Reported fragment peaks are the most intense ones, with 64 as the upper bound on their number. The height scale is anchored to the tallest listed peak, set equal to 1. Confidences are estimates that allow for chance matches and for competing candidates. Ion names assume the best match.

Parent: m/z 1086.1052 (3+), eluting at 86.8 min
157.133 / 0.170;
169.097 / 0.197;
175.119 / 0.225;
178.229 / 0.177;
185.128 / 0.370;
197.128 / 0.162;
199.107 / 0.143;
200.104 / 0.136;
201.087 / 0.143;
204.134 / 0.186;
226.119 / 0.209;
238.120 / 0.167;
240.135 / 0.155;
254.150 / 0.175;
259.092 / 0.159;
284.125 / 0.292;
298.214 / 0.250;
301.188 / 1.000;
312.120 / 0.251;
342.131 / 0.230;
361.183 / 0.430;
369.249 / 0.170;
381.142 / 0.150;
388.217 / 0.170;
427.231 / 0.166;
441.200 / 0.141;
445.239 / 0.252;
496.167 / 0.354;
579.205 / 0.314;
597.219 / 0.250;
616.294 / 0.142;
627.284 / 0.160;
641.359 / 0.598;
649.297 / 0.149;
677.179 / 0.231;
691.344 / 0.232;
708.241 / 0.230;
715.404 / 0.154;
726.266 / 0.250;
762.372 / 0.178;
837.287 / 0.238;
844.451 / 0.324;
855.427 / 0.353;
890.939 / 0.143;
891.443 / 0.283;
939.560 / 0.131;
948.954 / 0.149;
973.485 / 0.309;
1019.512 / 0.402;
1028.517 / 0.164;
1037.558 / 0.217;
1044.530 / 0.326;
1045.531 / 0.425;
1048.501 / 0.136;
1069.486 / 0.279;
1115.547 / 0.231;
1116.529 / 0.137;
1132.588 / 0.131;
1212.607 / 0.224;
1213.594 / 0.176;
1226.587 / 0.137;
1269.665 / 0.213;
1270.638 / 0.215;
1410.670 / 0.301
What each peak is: 204.134 = y2+, 301.188 = y3+, 388.217 = y4+, 445.239 = y5+, 641.359 = y7+, 1019.512 = y11+, 1132.588 = y12+, 1269.665 = y13+, 855.427 = y17++, 890.939 = y18++, 201.087 = b2+, 427.231 = y5-H2O+, 312.120 = b3-H2O+, 254.150 = int. PVG, 284.125 = int. DAP, 342.131 = int. PED, 441.200 = int. PEDV, 691.344 = int. PEDVHL, 891.443 = y18++ 13C
Assignment: [Acetyl]-ASES[Phospho]DT[Phospho]EEFYDAPEDVHLGTGYPVGSPGK
Match probability: 0.40
Next best: [Acetyl]-ASES[Phospho]DTEEFY[Phospho]DAPEDVHLGTGYPVGSPGK - 0.15; [Acetyl]-AS[Phospho]ESDT[Phospho]EEFYDAPEDVHLGTGYPVGSPGK - 0.10; [Acetyl]-ASESDT[Phospho]EEFY[Phospho]DAPEDVHLGTGYPVGSPGK - 0.10
The fragments leave the site open.

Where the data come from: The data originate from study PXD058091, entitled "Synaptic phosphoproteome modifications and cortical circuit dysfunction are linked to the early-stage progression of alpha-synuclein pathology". Sample organism: Mus musculus. Sample conditions: strain: C57; material: sensorimotor cortex homogenate; treatment: monomeric alpha-synuclein (control); time: 3 months post-injection; extract: phosphopeptide enrichment (PolyMAC). Proteolysis was carried out with trypsin. The mass spectrometer used was Orbitrap Fusion Lumos, with HCD as the fragmentation method.